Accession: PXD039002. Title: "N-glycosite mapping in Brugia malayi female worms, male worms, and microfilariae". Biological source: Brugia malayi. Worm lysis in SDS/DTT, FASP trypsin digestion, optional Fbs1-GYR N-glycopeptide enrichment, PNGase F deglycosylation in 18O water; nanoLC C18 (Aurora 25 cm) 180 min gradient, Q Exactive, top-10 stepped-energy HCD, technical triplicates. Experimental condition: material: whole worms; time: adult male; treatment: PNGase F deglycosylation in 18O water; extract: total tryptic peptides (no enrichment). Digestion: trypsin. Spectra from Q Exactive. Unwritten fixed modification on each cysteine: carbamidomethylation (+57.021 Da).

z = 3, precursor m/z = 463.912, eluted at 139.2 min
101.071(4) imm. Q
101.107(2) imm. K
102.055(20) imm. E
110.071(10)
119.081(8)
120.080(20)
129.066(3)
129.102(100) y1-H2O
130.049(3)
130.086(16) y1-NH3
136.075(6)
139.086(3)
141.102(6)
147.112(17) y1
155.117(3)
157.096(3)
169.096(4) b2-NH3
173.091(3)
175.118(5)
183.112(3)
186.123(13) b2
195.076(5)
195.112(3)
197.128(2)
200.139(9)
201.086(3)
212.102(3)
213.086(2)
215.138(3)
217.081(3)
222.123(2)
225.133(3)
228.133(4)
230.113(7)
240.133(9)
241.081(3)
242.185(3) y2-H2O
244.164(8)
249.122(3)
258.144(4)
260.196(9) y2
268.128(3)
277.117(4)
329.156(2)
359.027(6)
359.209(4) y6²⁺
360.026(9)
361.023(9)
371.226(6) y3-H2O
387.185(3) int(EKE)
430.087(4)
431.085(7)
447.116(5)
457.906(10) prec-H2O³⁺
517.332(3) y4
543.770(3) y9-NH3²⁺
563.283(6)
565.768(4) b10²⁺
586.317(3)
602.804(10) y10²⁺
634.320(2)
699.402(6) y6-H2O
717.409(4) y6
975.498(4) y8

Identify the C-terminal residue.
Lysine, written K.

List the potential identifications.
GKTQEEAEKELK (99%)

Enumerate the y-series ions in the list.
y1, y2, y4, y6, y8 and y10.